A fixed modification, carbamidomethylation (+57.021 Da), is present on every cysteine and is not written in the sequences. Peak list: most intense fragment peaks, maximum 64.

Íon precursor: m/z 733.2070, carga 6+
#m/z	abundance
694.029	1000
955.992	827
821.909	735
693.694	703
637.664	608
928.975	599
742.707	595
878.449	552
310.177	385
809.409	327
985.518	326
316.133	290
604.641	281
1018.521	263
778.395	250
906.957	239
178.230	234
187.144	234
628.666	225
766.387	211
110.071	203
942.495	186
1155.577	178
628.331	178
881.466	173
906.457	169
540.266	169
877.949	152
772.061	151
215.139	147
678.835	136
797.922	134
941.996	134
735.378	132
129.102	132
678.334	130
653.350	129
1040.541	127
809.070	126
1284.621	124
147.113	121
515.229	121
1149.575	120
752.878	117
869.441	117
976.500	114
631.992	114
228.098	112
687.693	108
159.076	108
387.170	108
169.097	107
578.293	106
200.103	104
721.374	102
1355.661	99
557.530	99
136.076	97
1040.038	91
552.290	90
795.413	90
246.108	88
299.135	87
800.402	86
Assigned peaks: [(147.11, "y_1 +K"), (310.18, "y_2 +Y"), (540.27, "y_4 +TE"), (653.35, "y_5 +L"), (881.47, "y_7 +EV"), (1018.52, "y_8 +H"), (1155.58, "y_9 +H"), (578.29, "y_9 2+"), (1284.62, "y_10 +E"), (1355.66, "y_11 +A"), (678.33, "y_11 2+"), (778.40, "y_13 2+ +SL"), (821.91, "y_14 2+ +S"), (878.45, "y_15 2+ +L"), (928.98, "y_16 2+ +T"), (985.52, "y_17 2+ +L"), (159.08, "b_2 +TG"), (246.11, "b_3 +S"), (752.88, "b_14 2+"), (809.41, "b_15 2+ +I"), (877.95, "b_16 2+ +H"), (906.46, "b_17 2+ +G"), (604.64, "b_17 3+"), (955.99, "b_18 2+ +V"), (637.66, "b_18 3+"), (1040.04, "b_20 2+ +PA"), (693.69, "b_20 3+"), (742.71, "b_21 3+ +M[+15.9949]"), (766.39, "b_22 3+ +A"), (809.07, "b_23 3+ +Q"), (129.10, "y_1-H2O"), (1040.54, "y_18-H2O 2+"), (1149.58, "y_20-H2O 2+"), (228.10, "b_3-H2O"), (299.14, "b_4-H2O"), (869.44, "b_16-NH3 2+"), (169.10, "internal-AP"), (187.14, "internal-LT-CO"), (200.10, "internal-AQ"), (215.14, "internal-LT"), (316.13, "internal-PAM[+15.9949]"), (387.17, "internal-PAM[+15.9949]A"), (515.23, "internal-PAM[+15.9949]AQ"), (110.07, "imm(H)"), (136.08, "imm(Y)"), (678.84, "y_11 2+ isotope"), (694.03, "b_20 3+ isotope"), (906.96, "b_17 2+ isotope")]
Possible sequences:
1) TGSAPHLTHHTLHNIHGVPAM[+15.9949]AQLTLSSLAEHHEVLTEYK	0.99
Modifications: oxidation on M21
Elemental formula: C193H301N57O59S
Theoretical neutral mass: 4393.2026 Da
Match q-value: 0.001
From protein: Queuine tRNA-ribosyltransferase accessory subunit 2 (QTRT2, Q9H974)
Location: 39-78
Observed mass: 4393.198 Da

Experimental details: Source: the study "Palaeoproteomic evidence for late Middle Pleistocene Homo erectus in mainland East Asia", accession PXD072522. The sample: method: data-dependent acquisition. Enzyme used for proteolysis: trypsin. Fragmentation used: HCD.